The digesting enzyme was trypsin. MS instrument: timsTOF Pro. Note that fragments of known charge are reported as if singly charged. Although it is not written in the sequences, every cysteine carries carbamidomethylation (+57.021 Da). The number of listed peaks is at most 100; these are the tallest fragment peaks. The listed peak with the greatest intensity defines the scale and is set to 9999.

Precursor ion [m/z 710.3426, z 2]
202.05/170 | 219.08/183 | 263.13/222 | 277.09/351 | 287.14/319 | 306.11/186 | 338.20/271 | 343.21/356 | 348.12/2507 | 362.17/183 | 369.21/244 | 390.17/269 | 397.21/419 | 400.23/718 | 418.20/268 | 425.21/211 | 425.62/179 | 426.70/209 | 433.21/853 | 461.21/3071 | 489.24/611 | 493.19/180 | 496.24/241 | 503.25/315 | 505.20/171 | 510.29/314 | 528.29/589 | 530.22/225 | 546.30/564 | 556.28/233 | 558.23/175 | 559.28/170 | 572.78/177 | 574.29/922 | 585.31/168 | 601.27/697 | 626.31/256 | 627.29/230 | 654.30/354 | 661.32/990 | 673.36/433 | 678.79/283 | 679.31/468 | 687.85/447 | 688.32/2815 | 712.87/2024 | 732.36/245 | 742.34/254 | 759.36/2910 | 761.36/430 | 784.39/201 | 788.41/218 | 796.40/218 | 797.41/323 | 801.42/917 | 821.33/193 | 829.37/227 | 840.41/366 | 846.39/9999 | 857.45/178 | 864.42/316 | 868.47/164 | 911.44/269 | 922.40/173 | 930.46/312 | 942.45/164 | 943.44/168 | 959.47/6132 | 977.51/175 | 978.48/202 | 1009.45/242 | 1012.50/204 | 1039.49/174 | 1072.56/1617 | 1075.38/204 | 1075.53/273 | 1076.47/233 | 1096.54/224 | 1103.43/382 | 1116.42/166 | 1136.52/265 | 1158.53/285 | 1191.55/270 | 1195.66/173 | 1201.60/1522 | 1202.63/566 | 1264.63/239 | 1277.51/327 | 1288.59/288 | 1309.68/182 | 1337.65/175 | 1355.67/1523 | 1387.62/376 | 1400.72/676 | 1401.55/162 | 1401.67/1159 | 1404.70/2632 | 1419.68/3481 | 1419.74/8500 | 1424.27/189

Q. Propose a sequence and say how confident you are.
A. AM[Oxidation]ELLSACQGPAR [0.99]

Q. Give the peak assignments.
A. 219.08 b2, 343.21 y3, 348.12 b3, 390.17 int M[Oxidation]EL, 397.21 b4-CH4SO, 400.23 y4, 433.21 a4, 461.21 b4, 510.29 b5-CH4SO, 528.29 y5, 546.30 a5, 556.28 b5-H2O, 574.29 b5, 661.32 b6, 688.32 y6, 732.36 b7, 742.34 y7-NH3, 759.36 y7, 829.37 y8-NH3, 846.39 y8, 942.45 y9-NH3, 943.44 y9-NH3 isotope, 959.47 y9, 1072.56 y10, 1201.60 y11, 1419.68 precursor

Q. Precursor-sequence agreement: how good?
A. Computed m/z 710.3396, giving +4.2 ppm error.

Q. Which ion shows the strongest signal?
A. The peak at m/z 846.39 is assigned to y8, which represents the last 8 residues (SACQGPAR), charge 1+.

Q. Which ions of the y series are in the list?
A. y3, y4, y5, y6, y7, y8, y9, y10 and y11.